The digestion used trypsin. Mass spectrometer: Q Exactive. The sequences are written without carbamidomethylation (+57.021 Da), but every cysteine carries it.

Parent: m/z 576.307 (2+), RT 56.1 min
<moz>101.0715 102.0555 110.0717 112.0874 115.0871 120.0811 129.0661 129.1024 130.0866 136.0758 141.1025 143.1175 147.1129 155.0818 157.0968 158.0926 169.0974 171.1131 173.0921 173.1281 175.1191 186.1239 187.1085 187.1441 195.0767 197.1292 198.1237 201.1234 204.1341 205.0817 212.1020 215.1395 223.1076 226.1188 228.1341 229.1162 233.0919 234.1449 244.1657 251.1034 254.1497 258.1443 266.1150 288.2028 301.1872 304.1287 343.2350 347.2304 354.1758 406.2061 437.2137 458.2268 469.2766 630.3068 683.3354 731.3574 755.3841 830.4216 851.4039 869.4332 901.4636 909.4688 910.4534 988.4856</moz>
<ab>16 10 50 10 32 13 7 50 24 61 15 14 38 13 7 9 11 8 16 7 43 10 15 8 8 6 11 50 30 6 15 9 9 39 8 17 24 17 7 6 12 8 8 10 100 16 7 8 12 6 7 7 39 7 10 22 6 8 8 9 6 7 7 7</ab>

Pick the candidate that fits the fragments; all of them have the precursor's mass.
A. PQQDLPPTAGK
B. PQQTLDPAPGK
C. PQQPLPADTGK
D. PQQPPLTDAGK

Select B (PQQTLDPAPGK). Matching b and y ions: 4 for A, 7 for B, 4 for C and 4 for D.

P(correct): 99%
Marked peaks: 301.1872 (y(3)); 129.1024 (y(1)-H2O); 469.2766 (y(5)); 226.1188 (b(2)); 147.1129 (y(1)); 204.1341 (y(2)); 130.0866 (y(1)-NH3); 101.0715 (Q immonium); 187.1085 (y(2)-NH3); 354.1758 (b(3)); 198.1237 (a(2)); 186.1239 (y(2)-H2O); 683.3354 (b(6)); 909.4688 (y(9)-NH3); 458.2268 (QTLD internal); 437.2137 (b(4)-H2O)